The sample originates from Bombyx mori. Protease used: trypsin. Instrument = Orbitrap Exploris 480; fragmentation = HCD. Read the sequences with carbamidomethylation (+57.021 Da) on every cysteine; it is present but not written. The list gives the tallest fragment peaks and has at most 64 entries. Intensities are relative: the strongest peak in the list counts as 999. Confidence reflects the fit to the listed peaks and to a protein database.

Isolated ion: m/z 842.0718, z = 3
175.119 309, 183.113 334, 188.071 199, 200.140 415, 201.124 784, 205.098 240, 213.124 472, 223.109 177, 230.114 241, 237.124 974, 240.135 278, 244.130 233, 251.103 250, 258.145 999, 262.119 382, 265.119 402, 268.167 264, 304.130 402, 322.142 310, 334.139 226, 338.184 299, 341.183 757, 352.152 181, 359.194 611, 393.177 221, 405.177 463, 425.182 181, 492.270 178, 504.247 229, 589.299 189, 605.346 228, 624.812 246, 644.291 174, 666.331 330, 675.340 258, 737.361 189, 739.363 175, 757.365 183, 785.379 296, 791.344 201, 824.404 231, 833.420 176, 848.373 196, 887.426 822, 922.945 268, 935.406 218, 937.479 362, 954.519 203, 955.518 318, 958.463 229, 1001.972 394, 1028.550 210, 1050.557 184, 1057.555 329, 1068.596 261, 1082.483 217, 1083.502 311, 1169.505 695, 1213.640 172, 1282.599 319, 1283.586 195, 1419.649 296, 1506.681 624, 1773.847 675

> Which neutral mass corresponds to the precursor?
Using (m/z − 1.00728) × 3, the mass is 2523.194 Da.

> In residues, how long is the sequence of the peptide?
The peptide is 25 residues long.

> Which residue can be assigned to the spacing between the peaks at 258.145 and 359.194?
That is a gap of 101.049, so it matches threonine (T) (residue mass 101.048).

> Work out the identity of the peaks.
y1 +W = 205.098; y2 +G = 262.119; y3 +Y = 425.182; y7 = 791.344; y8 +G = 848.373; y9 +S = 935.406; y10 +F = 1082.483; y11 +S = 1169.505; y12 +I = 1282.599; y13 +H = 1419.649; y14 +S = 1506.681; y17 +PAV = 1773.847; y17^2 = 887.426; y18^2 +A = 922.945; y19^2 +A = 958.463; y20^2 +S = 1001.972; y21^2 +Y = 1083.502; b3 +SAV = 258.145; b4 +T = 359.194; b3-H2O = 240.135; b4-H2O = 341.183; b5-H2O = 504.247; int. VT-H2O = 183.113; int. VT = 201.124; int. YS-CO = 223.109; int. SAA = 230.114; int. TY-CO = 237.124; int. YS = 251.103; int. TY = 265.119; int. PAV = 268.167; int. YSA-H2O = 304.130; int. YSA = 322.142; int. TYS-H2O = 334.139; int. SHI = 338.184; int. TYS = 352.152; int. YSAA = 393.177; int. PAVSHI = 605.346

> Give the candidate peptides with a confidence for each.
SAVTYSAAPAVSHISFSGHGATYGW
Chance of being right: 99%